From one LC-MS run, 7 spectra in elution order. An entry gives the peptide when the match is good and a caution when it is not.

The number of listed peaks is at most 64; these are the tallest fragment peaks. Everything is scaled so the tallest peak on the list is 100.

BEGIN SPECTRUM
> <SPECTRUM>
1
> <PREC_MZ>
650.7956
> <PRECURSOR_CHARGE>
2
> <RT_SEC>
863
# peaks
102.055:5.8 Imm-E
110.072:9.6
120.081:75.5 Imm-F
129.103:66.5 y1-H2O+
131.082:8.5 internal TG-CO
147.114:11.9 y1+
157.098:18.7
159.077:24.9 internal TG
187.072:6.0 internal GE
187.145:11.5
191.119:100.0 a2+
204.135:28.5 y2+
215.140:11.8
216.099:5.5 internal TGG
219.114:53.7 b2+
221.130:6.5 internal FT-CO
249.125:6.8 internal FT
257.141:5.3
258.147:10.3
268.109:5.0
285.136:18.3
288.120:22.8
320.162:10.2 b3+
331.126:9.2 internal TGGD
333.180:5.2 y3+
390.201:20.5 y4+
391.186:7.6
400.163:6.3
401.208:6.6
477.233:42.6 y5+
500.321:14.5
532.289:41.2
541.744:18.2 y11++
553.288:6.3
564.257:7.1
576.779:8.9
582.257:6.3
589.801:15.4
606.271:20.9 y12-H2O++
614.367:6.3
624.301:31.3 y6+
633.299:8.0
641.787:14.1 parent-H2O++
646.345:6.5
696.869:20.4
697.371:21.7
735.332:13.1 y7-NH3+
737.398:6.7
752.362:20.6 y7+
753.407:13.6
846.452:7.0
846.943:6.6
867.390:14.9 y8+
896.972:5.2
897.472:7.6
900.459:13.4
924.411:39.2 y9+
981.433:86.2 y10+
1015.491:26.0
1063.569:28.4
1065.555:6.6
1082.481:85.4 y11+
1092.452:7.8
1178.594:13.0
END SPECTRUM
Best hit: AFTGGDQFSGEGK
Estimated probability: 99%
Monoisotopic mass: 1299.5731 Da | Intensity explained: 65% | From protein: nitrate reductase (quinone) (DEACI_1355, A0A8S0WF62) | Observed mass: 1299.577 Da
Probable second peptide in the scan: GVTGEITIDPNTHNPQKK [z=3] - 157.098 [b2+], 258.147 [b3+], 500.321 [y4+], 614.367 [y5+], 1063.569 [y9+], 1178.594 [y10+]

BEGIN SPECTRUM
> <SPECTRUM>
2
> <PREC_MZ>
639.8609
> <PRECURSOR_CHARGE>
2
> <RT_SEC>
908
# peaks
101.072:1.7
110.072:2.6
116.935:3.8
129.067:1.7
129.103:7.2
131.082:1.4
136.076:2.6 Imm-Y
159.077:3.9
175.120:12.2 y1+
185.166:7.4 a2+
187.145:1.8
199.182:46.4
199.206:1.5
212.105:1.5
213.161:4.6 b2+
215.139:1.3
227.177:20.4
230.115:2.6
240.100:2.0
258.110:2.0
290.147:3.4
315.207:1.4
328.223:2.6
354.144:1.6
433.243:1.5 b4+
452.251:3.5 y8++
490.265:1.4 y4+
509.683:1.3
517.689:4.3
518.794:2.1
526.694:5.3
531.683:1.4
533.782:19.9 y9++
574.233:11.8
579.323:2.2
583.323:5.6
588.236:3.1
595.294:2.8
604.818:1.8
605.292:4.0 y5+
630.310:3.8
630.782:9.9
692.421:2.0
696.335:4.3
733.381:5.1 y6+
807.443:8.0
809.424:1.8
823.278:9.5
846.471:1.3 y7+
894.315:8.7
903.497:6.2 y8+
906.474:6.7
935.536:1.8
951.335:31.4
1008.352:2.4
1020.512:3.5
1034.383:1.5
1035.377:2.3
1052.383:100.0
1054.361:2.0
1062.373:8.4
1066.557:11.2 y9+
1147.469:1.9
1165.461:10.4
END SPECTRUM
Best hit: IVYGLKDEVSR
Estimated probability: 99%
Monoisotopic mass: 1277.6980 Da | Intensity explained: 18% | From protein: Phosphohexomutase (DEACI_0763, A0A8S0VVT8) | Observed mass: 1277.707 Da

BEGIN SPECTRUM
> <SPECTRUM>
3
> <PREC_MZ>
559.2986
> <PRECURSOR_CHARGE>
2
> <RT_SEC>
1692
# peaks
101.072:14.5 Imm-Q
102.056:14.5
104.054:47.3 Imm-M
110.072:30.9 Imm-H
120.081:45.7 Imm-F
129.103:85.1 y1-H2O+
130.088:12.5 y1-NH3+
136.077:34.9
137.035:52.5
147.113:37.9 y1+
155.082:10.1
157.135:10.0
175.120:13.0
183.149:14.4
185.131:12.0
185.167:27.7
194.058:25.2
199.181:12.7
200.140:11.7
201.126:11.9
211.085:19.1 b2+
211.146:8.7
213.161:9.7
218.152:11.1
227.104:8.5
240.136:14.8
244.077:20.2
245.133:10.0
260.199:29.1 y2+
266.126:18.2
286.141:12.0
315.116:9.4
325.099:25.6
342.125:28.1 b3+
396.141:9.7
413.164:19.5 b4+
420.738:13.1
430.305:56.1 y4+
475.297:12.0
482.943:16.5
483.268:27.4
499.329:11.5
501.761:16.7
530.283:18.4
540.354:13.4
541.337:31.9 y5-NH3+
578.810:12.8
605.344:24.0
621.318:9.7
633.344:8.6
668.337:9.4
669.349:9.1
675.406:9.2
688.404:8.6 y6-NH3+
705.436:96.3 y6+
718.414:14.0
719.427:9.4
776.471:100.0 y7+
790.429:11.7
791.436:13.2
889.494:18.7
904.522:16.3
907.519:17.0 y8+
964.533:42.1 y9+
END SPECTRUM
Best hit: H(ox)GMAFQGLLK
Estimated probability: 98%
Monoisotopic mass: 1116.5750 Da | Intensity explained: 51% | From protein: Ferritin- like diiron domain protein (DEACI_0288, A0A8S0WDX7) | Observed mass: 1116.583 Da

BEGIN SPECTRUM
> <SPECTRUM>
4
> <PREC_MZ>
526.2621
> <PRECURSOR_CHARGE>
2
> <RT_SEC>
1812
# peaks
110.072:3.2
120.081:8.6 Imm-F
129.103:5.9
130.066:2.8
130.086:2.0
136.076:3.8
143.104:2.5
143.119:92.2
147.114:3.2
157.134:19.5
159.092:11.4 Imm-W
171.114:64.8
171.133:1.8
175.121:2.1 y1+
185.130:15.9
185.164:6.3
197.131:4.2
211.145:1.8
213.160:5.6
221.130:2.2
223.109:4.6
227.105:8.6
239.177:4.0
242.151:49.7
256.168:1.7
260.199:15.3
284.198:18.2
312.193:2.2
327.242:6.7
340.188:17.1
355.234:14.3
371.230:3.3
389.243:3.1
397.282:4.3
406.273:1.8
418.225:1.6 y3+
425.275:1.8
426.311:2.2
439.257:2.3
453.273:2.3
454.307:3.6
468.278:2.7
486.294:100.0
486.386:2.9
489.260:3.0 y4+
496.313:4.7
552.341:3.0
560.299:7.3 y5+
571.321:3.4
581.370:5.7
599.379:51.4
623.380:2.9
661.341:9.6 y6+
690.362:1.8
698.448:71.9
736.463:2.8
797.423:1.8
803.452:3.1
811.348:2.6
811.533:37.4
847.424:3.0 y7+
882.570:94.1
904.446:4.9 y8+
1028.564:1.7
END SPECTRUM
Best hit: FGWTAAGWR
Estimated probability: 90%
Monoisotopic mass: 1050.5035 Da | Intensity explained: 6% | From protein: Epoxyqueuosine reductase QueG (DEACI_1964, A0A8S0WPZ7) | Observed mass: 1050.510 Da
Probable second peptide in the scan: AVALVLPELK [z=2] - 147.114 [y1+], 171.114 [b2+], 242.151 [b3+], 260.199 [y2+], 355.234 [b4+], 389.243 [y3+], 454.307 [b5+], 486.294 [y4+], 599.379 [y5+], 698.448 [y6+], 811.533 [y7+], 882.570 [y8+]

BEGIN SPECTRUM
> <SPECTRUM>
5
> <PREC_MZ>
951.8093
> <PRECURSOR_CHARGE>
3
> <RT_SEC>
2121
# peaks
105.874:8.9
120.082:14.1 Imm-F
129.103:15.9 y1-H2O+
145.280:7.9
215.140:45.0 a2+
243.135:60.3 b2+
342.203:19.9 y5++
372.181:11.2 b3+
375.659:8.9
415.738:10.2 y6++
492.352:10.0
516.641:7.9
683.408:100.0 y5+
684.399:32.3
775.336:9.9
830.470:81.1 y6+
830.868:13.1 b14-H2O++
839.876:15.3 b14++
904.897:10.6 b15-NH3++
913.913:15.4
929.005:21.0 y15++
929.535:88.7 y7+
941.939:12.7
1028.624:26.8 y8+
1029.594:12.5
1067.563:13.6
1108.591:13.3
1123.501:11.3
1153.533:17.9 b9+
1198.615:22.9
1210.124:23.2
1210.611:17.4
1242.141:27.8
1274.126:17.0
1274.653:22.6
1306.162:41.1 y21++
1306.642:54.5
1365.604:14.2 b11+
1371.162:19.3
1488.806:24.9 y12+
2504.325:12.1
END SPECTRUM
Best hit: IEESDM(ox)YLRPDPDTFVVFPWRPK
Estimated probability: 90%
Monoisotopic mass: 2852.3844 Da | Intensity explained: 62% | From protein: Glutamine synthetase (DEACI_1897, A0A8S0VWU5) | Observed mass: 2852.406 Da

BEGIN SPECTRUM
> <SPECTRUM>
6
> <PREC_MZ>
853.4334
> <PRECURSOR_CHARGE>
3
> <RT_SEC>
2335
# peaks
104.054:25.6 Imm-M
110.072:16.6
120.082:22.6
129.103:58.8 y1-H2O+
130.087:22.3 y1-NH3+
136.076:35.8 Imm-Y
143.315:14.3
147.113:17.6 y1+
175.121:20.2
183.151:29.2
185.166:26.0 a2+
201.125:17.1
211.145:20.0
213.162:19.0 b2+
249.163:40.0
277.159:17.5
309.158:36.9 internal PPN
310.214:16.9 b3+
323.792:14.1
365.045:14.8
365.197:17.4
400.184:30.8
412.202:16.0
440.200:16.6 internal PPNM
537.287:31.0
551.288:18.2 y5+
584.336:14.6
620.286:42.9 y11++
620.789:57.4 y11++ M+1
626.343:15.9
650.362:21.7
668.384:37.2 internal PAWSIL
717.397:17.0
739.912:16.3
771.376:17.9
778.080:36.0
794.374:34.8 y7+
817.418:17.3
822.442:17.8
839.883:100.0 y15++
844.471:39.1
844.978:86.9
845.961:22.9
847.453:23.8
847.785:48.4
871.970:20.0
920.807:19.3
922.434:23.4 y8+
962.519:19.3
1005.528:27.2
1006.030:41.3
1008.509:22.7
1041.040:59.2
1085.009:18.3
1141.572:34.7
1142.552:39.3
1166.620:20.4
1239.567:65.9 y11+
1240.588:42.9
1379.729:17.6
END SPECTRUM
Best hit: IVPAWSILPPNMPGYQENPSGYK
Estimated probability: 90%
Monoisotopic mass: 2557.2675 Da | Intensity explained: 37% | From protein: Heme-binding protein A (DEACI_2838, A0A8S0Y3K4) | Observed mass: 2557.278 Da

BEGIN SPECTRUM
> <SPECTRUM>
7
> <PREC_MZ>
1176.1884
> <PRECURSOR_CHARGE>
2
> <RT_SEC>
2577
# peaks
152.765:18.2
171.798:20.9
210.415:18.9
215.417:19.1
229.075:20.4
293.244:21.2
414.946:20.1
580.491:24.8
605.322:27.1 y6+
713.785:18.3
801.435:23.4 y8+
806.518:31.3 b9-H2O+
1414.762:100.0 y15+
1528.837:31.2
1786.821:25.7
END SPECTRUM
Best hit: GLVAVVATLLPVSGATTPVSGQSVK
Estimated probability: 60%
Observed mass: 2350.362 Da

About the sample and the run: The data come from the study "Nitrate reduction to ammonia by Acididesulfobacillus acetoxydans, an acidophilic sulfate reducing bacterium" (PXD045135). The sample originates from Acididesulfobacillus acetoxydans. enzyme=trypsin. Acquisition: HCD on Orbitrap Exploris 480.